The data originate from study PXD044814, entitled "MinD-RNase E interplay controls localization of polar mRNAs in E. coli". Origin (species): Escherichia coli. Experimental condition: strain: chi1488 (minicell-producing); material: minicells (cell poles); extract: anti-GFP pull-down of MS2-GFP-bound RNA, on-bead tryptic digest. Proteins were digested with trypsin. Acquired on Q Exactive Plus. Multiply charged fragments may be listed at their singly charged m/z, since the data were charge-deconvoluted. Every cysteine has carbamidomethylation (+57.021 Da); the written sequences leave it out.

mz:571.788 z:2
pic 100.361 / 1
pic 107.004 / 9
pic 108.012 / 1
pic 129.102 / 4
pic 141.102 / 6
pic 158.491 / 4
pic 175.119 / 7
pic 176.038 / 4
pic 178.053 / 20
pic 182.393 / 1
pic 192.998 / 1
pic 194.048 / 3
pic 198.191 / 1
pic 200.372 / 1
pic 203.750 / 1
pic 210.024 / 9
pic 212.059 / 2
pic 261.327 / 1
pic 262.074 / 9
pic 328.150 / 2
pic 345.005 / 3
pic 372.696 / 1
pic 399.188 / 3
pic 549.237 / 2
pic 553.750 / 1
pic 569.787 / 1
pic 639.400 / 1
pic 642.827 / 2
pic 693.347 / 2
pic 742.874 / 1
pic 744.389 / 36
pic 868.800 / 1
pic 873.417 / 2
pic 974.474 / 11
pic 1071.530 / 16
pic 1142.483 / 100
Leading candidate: APTEPSAGGEVK, probability 90%
Calculated mass: 1141.5615 Da | From protein: Cell division protein FtsN (ftsN, P29131) | Protein positions: 98-109 | Species: Escherichia coli | Neutral mass: 1141.561 Da
Labelled peaks: 744.389 y8 | 372.696 y8^2 | 873.417 y9 | 974.474 y10 | 1071.530 y11 | 399.188 b4 | 129.102 y1-H2O | 141.102 a2 | 328.150 int. PTE